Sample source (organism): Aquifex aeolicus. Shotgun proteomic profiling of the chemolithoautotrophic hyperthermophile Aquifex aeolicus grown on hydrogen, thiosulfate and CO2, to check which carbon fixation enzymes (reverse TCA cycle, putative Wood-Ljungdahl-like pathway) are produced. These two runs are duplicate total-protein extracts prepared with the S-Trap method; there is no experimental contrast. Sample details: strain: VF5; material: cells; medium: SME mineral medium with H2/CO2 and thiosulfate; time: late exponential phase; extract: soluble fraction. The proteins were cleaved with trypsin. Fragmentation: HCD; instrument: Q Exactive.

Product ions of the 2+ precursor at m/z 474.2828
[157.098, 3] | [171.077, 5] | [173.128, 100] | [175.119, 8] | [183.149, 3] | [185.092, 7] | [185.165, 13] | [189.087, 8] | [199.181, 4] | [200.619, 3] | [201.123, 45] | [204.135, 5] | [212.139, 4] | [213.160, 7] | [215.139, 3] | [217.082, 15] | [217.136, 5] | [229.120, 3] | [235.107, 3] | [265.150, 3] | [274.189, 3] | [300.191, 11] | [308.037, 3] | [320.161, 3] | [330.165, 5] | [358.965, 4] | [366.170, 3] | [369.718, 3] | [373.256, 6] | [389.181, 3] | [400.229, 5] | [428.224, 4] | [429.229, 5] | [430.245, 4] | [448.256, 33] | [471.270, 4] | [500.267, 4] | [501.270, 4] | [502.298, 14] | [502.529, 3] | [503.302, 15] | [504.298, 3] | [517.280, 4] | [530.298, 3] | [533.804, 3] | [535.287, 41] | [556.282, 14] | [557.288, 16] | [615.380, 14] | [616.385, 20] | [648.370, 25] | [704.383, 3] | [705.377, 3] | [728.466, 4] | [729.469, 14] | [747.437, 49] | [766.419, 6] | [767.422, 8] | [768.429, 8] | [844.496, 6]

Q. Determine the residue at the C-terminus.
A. That is lysine (K).

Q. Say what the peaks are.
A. {"int. SP-CO": 157.10, "a2": 173.13, "int. SP": 185.09, "int. IV-CO": 185.17, "b2": 201.12, "y2": 204.14, "int. IV": 213.16, "b3": 300.19, "int. SPFG": 389.18, "y4-H2O": 430.25, "y4": 448.26, "y5-H2O": 517.28, "y5": 535.29, "y6": 648.37, "y7": 747.44}

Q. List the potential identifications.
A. {"SIVISPFGK": "near certain"}

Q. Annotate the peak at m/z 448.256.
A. m/z 448.256 is identified as y4, representing the last 4 residues (PFGK), charge 1+.

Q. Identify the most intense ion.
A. m/z 173.128 corresponds to a2, i.e. the first 2 residues (SI), charge 1+, minus CO.

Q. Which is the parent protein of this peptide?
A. Glutamine-dependent NAD(+) synthetase (nadE, O67091), residues 215 to 223.